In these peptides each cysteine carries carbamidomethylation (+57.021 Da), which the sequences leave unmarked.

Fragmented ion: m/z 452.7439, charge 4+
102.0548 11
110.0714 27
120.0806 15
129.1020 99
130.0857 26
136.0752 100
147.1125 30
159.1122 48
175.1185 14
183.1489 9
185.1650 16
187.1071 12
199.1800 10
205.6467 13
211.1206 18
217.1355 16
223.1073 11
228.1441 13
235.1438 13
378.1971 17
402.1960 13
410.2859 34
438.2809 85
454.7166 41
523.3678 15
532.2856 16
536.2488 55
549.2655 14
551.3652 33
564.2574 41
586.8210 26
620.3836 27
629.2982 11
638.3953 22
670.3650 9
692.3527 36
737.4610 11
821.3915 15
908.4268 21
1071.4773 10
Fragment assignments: imm. E at 102.05; y(1)-H2O at 129.10; y(1)-NH3 at 130.09; imm. Y at 136.08; y(1) at 147.11; y(2)-NH3 at 187.11; b(2)-NH3 at 211.12; b(2) at 228.14; y(4) at 378.20; y(8)-H2O^2 at 402.20; a(4) at 410.29; b(4) at 438.28; y(9)^2 at 454.72; a(5) at 523.37; y(10)^2 at 536.25; b(5) at 551.37; y(6) at 564.26; b(6)-H2O at 620.38; y(12)^2 at 629.30; b(6) at 638.40; y(7) at 692.35; b(7) at 737.46; y(8) at 821.39; y(9) at 908.43; y(10) at 1071.48
Best candidate: ARPLISVYSEKGESSGK
Est. probability: 0.99
Elemental formula: C78H130N22O27 | Precursor error: -0.6 ppm | Intensity explained: 76% | Cleavages seen: 11 of 16 | From protein: Large ribosomal subunit protein uL4 (RPL4, P36578) | Position in protein: 4-20 | Neutral mass: 1806.946 Da

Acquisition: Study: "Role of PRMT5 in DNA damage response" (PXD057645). The sample originates from Homo sapiens. Sample details: treatment: untreated. The proteins underwent trypsin digestion. These are HCD spectra acquired on Orbitrap Exploris 240.